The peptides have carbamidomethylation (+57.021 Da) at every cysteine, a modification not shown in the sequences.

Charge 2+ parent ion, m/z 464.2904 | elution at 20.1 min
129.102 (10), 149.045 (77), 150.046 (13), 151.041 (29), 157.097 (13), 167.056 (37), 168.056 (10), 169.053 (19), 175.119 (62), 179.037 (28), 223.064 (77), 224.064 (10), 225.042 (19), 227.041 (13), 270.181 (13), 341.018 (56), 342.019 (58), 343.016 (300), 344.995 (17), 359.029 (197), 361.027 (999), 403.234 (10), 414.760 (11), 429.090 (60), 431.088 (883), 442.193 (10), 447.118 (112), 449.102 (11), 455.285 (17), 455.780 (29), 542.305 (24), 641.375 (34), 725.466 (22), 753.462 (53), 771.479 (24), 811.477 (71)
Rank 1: VGLVRVER
Estimated confidence: good, 90%
Modified residues: none | Formula: C40H74N14O11 | Theoretical neutral mass: 926.5661 Da | Neutral mass: 926.566 Da
Peaks accounted for:
175.119,y1+
403.234,y3+
771.479,y6+
414.760,y7++
157.097,b2+
270.181,b3+
753.462,b7+
542.305,y4-NH3+
641.375,y5-NH3+
811.477,y7-NH3+
129.102,a2+
725.466,a7+
455.285,precursor-H2O++
455.780,precursor-NH3++

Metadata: The peptides come from proteins digested with trypsin. For these measurements the instrument was LTQ Orbitrap Elite and fragmentation was done by HCD.